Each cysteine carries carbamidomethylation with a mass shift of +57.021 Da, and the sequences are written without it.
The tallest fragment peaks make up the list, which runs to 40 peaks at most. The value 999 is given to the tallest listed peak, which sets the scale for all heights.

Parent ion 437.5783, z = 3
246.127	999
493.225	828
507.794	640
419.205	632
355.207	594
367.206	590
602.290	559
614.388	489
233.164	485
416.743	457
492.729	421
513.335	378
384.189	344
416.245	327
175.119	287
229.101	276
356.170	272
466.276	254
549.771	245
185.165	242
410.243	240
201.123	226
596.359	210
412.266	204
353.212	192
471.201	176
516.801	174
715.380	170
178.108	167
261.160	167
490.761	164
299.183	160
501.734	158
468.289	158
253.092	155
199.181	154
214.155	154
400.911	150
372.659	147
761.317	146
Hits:
1. RAALPSHVVTM(ox)L, probability 0.99
Chemical formula: C57H99N17O16S
Calculated monoisotopic mass: 1309.7176 Da
Explained intensity: 25%
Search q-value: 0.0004
Precursor neutral mass: 1309.713 Da
Termini: one end was not made by the enzyme
Order not fixed by the main ion series: R1-A3, P5-S6, M11-L12
Ions assigned: b3+ = 299.183, b7++ = 367.206, b4+ = 412.266, parent-CH4SO+++ = 416.245, b8++ = 416.743, b9++ = 466.276, b10-H2O++ = 507.794, b10++ = 516.801, b6+ = 596.359, y6+ = 715.380

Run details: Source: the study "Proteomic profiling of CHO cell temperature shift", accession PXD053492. Sample: Cricetulus griseus. Proteins were cut into peptides with trypsin. Recorded with HCD fragmentation (instrument: Orbitrap Eclipse).